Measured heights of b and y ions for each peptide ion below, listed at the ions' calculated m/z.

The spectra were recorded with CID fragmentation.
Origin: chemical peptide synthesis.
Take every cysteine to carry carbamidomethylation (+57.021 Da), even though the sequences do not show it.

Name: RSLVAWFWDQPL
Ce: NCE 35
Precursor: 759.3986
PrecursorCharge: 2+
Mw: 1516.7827
peak_mz: [229.15,357.22,456.29,472.24,523.78,527.33,645.32,658.32,693.85,713.41,805.39,860.48,991.47,1046.56,1062.50,1161.58,1289.64]
y: [200,60,120,30,20,180,140,210,210,599,350,390,130,180,90,150,999]
ann: ["y2","b3","b4","y4","b8++","b5","b10++","y5","b11++","b6","y6","b7","y7","b8","y8","b9","b10"]

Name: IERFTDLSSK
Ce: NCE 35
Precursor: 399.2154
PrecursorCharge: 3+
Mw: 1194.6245
peak_mz: [147.11,200.12,217.63,234.14,243.13,273.66,275.15,321.18,324.18,325.67,381.69,434.26,438.23,477.26,481.75,525.27,541.78,546.30,549.29,647.35,650.34,762.38]
y: [30,10,40,30,70,20,20,230,80,20,290,190,40,529,20,80,999,20,170,30,40,70]
ann: ["y1","b3++","y4++","y2","b2","b4++","y5++","y3","b5++","y6++","b6++","y4","b7++","y8++","b8++","b9++","y9++","b4","y5","b5","y6","b6"]

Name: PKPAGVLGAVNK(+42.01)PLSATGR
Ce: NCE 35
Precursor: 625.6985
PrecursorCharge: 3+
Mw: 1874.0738
peak_mz: [226.15,232.14,333.19,351.20,394.24,396.24,404.23,436.25,445.78,451.27,491.26,493.27,502.80,542.81,550.33,578.33,587.85,604.34,606.84,663.42,692.92,701.39,712.91,720.44,736.44,741.43,771.95,776.94,791.48,822.48,825.47,850.99,871.50,890.55,985.54,1004.59,1084.61,1174.69]
y: [80,10,40,110,10,20,70,60,20,10,200,90,70,50,100,50,390,130,170,80,50,999,10,30,40,10,40,20,60,40,210,40,70,100,110,60,20,80]
ann: ["b2","y2","y3","y7++","b4","b9++","y4","y8++","b10++","b5","y5","y9++","b11++","y10++","b6","y11++","b12++","y6","y12++","b7","b14++","y7","y14++","b8","b15++","y15++","b16++","y16++","b9","b17++","y17++","b18++","y8","b10","y9","b11","y10","b12"]

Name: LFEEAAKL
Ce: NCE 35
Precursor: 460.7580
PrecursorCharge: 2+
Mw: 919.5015
peak_mz: [132.10,260.20,261.16,331.23,390.20,395.21,402.27,404.22,519.24,531.31,590.28,660.36,661.32,789.41,807.42]
y: [10,90,380,70,70,120,90,50,50,160,40,999,450,190,90]
ann: ["y1","y2","b2","y3","b3","b7++","y4","y7++","b4","y5","b5","y6","b6","b7","y7"]

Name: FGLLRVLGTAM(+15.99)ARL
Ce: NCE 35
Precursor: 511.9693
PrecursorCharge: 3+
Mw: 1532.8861
peak_mz: [205.10,253.64,288.20,289.16,294.19,318.18,339.68,343.72,359.24,368.19,400.26,424.74,428.77,431.27,474.27,479.30,506.28,552.32,577.31,587.37,588.33,608.86,623.85,665.41,678.36,686.43,693.92,701.90,735.38,799.52,848.47,856.54,957.59]
y: [130,20,20,70,20,110,90,50,280,80,450,50,50,40,30,70,999,210,180,90,100,599,10,529,70,260,490,70,430,120,20,50,20]
ann: ["b2","y4++","y2","y5++","b5++","b3","y6++","b6++","y3","y7++","b7++","y8++","b8++","b4","y9++","b9++","y4","y10++","y5","b5","b11++","y11++","b12++","y12++","y6","b6","y13++","b13++","y7","b7","y8","b8","b9"]

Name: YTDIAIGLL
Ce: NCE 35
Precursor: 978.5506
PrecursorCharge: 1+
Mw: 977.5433
peak_mz: [380.15,415.29,486.33,493.23,564.27,677.35,714.44,734.37,847.46]
y: [20,30,50,30,180,310,20,360,999]
ann: ["b3","y4","y5","b4","b5","b6","y7","b7","b8"]

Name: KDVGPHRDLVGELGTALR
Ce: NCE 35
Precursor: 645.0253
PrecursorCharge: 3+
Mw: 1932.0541
peak_mz: [244.13,288.20,343.20,359.24,395.72,400.22,453.23,460.29,509.78,514.81,517.31,559.31,572.32,587.82,630.39,634.33,650.37,652.34,708.88,718.90,737.39,759.44,767.43,787.92,790.43,795.94,816.46,823.44,845.47,879.98,902.99,905.46,915.53,1018.54,1028.61,1143.64]
y: [60,30,30,30,20,30,180,80,190,10,480,420,20,200,360,80,20,50,440,50,80,100,290,50,20,579,579,100,999,70,809,30,130,20,100,10]
ann: ["b2","y2","b3","y3","b7++","b4","b8++","y4","b9++","y10++","y5","b10++","y11++","b11++","y6","b6","y12++","b12++","b13++","y13++","b14++","y7","y14++","b15++","b7","y15++","y8","b16++","y16++","b17++","y17++","b8","y9","b9","y10","y11"]

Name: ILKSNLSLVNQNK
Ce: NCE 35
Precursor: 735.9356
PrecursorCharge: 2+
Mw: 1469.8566
peak_mz: [227.18,261.16,355.27,358.21,389.21,401.72,442.30,503.26,541.83,556.35,558.80,602.33,605.86,622.85,662.88,669.43,679.39,715.41,756.46,802.44,869.55,915.53,968.61,1029.57,1082.66,1116.60,1210.72,1244.70,1324.76]
y: [20,40,50,10,40,20,60,370,30,70,10,200,30,999,50,260,160,160,60,450,120,140,280,190,80,539,60,90,40]
ann: ["b2","y2","b3","y6++","y3","y7++","b4","y4","b10++","b5","y10++","y5","b11++","y11++","b12++","b6","y12++","y6","b7","y7","b8","y8","b9","y9","b10","y10","b11","y11","b12"]